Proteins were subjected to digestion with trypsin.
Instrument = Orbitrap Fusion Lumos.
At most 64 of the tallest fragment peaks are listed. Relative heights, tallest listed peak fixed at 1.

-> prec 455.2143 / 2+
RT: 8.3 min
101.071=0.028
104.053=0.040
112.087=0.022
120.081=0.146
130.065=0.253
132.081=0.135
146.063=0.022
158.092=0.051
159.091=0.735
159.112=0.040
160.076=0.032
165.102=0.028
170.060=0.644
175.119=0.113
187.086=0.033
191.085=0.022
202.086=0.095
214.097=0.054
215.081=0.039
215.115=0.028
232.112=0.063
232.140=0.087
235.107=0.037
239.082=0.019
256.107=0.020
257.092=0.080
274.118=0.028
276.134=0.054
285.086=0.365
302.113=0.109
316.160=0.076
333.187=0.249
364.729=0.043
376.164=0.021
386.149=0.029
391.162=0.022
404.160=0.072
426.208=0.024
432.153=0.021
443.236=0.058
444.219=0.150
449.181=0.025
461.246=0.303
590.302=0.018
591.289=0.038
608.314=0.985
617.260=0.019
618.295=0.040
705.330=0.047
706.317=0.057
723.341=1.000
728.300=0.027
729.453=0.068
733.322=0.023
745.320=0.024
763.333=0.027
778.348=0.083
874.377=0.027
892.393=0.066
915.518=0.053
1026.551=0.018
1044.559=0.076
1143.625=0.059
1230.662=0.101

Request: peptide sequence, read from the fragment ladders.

Precursor m/z = 455.2143, charge = 2+, neutral mass = 908.414 Da.

y ladder (C-terminus first), start = water + proton (19.018):
y1 175.119: +156.101 = R
y2 232.140: +57.021 = G
y3 333.187: +101.047 = T
y4 461.246: +128.059 = Q
y5 608.314: +147.068 = F
y6 723.341: +115.027 = D
Final y -> MH+: 186.08 = W

Starting from a proton (1.007), the b series reads from the N-terminus:
b2 302.113: +301.106 = a gap that could be D + W
b3 449.181: +147.068 = F

The spectrum is assigned to WDFQTGR, calculated mass 908.414 Da.

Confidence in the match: 0.99
Peak labels:
ion	m/z
immonium Q	101.071
immonium R-NH3	112.087
immonium F	120.081
y1-NH3	158.092
immonium W	159.091
y1	175.119
y2-NH3	215.115
y2	232.140
a2	274.118
int. FQ	276.134
b2	302.113
y3-NH3	316.160
y3	333.187
int. DFQ	391.162
y4-H2O	443.236
y4-NH3	444.219
b3	449.181
y4	461.246
y5-H2O	590.302
y5-NH3	591.289
y5	608.314
y6-H2O	705.330
y6-NH3	706.317
y6	723.341